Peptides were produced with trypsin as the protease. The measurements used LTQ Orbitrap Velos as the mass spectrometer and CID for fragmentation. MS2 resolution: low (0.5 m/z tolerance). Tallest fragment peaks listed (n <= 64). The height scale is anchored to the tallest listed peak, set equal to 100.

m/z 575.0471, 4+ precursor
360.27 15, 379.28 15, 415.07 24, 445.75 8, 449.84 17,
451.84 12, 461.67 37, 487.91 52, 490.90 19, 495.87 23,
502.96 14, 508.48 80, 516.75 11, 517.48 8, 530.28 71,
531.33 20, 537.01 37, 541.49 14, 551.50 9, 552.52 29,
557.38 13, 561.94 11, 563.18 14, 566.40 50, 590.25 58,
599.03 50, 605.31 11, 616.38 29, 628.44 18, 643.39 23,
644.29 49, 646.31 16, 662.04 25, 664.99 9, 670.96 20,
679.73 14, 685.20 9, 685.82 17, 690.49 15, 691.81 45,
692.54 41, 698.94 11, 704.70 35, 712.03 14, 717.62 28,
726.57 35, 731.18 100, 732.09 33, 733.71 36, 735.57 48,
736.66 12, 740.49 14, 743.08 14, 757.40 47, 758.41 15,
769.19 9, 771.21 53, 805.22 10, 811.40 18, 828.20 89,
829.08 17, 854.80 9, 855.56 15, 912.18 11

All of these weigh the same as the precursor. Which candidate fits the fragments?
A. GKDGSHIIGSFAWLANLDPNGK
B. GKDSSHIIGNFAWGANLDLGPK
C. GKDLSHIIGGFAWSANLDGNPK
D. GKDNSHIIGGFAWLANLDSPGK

GKDLSHIIGGFAWSANLDGNPK, labeled C. Count of matched b and y ions: 15 for A, 11 for B, 20 for C and 10 for D.

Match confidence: very strong
Fragment annotation: 828.20 y_8 or b_16++, 530.28 y_5, 771.21 b_15++, 599.03 b_12++, 735.57 b_14++, 757.40 y_7, 691.81 b_13++, 461.67 b_13+++ or b_9++, 704.70 y_20+++, 415.07 y_4, 643.39 y_6, 531.33 y_5 iso1, 758.41 y_7 iso1, 563.18 b_11++